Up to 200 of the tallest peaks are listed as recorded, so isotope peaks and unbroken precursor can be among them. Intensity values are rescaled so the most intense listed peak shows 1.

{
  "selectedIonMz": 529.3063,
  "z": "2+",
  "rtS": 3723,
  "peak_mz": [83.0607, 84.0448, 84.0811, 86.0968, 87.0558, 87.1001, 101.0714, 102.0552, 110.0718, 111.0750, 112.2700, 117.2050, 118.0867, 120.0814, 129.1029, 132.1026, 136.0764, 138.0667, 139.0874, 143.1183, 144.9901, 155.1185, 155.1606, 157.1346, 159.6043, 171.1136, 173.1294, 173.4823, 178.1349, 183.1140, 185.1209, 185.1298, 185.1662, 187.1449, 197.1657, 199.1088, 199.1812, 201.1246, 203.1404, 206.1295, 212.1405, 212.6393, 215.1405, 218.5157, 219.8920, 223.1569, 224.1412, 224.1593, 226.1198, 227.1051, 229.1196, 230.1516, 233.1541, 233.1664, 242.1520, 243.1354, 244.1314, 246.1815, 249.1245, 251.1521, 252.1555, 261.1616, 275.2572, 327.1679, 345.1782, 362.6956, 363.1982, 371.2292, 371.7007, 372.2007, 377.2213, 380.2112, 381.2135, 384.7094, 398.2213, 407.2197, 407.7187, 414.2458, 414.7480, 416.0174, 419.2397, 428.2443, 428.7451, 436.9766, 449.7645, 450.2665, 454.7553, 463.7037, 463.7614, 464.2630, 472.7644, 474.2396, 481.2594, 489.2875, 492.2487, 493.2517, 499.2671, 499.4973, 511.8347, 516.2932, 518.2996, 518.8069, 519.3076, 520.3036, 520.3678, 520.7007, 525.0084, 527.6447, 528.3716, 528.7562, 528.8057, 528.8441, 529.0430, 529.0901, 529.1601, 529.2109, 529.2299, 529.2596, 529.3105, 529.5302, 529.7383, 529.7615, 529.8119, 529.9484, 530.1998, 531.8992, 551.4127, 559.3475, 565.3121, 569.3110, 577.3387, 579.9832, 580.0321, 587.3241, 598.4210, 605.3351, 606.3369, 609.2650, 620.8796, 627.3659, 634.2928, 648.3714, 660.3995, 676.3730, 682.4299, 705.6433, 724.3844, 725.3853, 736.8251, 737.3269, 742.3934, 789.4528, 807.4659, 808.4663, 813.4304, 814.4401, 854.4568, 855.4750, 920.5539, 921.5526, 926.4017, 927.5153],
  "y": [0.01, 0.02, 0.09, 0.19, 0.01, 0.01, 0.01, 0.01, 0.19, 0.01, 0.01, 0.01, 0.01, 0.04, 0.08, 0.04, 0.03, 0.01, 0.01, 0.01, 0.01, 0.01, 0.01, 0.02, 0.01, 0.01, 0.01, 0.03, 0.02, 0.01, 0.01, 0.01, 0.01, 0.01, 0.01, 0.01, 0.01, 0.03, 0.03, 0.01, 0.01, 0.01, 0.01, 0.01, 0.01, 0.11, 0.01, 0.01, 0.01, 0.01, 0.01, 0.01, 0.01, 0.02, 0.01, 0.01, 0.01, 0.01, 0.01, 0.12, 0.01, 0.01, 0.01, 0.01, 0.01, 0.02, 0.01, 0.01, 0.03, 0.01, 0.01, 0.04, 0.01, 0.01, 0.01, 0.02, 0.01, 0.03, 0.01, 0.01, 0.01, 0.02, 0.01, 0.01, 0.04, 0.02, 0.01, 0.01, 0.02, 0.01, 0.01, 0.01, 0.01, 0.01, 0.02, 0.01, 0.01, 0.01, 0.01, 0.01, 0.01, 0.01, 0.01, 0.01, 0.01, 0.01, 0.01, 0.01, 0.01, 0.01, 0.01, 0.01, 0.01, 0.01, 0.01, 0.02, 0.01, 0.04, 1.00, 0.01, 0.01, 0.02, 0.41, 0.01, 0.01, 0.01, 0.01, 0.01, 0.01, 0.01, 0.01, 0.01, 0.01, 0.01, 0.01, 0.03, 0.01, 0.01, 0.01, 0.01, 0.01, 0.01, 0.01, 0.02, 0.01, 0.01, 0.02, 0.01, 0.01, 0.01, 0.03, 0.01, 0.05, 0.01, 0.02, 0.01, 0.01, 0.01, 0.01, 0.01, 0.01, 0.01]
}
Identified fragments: 84.0811: immonium K-NH3; 86.0968: immonium L/I; 87.1001: immonium L/I isotope; 110.0718: immonium H; 111.0750: immonium H isotope; 120.0814: immonium F; 132.1026: y_1; 185.1298: y_2-H2O; 201.1246: int DI-CO; 203.1404: y_2; 212.1405: int TK-H2O; 223.1569: a_2; 224.1593: a_2 isotope; 229.1196: int DI; 230.1516: int TK; 233.1664: int LF-CO; 244.1314: int KD; 249.1245: int FT; 251.1521: b_2; 252.1555: b_2 isotope; 261.1616: int LF; 327.1679: int TKD-H2O; 345.1782: int TKD; 362.6956: b_6-H2O^2+; 363.1982: b_6-H2O^2+ isotope; 371.7007: b_6^2+; 372.2007: b_6^2+ isotope; 377.2213: int FTK; 380.2112: b_3-H2O; 381.2135: b_3-H2O isotope; 398.2213: b_3; 419.2397: b_7-H2O^2+; 428.2443: b_7^2+; 428.7451: b_7^2+ isotope; 454.7553: b_8-H2O^2+; 463.7614: b_8^2+; 464.2630: b_8^2+ isotope; 481.2594: b_4-H2O; 492.2487: int FTKD; 493.2517: int FTKD isotope; 499.2671: b_4; 520.3036: precursor-H2O^2+; 529.3105: precursor^2+; 559.3475: y_5; 627.3659: b_5; 660.3995: y_6; 724.3844: b_6-H2O; 725.3853: b_6-H2O isotope; 742.3934: b_6; 789.4528: y_7-H2O; 807.4659: y_7; 808.4663: y_7 isotope; 855.4750: b_7; 920.5539: y_8; 921.5526: y_8 isotope
Candidate: HLFTKDIAL, 99%
Mods: none
Theoretical neutral mass: 1056.5968 Da
Matched intensity: 62%
Bonds covered: 8 of 8
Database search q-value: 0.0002
Protein: Proteasome adapter and scaffold protein ECM29 (ECPAS, Q5VYK3)
Protein positions: 432-440
Species: Homo sapiens
Neutral mass: 1056.598 Da
Residues the ladder does not order: none

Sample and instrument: The sample analysed here came from Homo sapiens. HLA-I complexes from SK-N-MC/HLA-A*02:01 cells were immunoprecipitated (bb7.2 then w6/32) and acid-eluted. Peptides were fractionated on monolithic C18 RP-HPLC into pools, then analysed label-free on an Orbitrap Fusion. Sample conditions: run type: fraction series; strain: SK-N-MC expressing HLA-A*02:01; material: cells; health: Ewing sarcoma; treatment: interferon gamma; dose: 100 IU/mL; time: 24 h; extract: HLA class I peptides (bb7.2 immunoprecipitation); fraction: 3. These peptides were analyzed without prior protease digestion. Peptides were fragmented with HCD and the spectra were recorded on Orbitrap Fusion.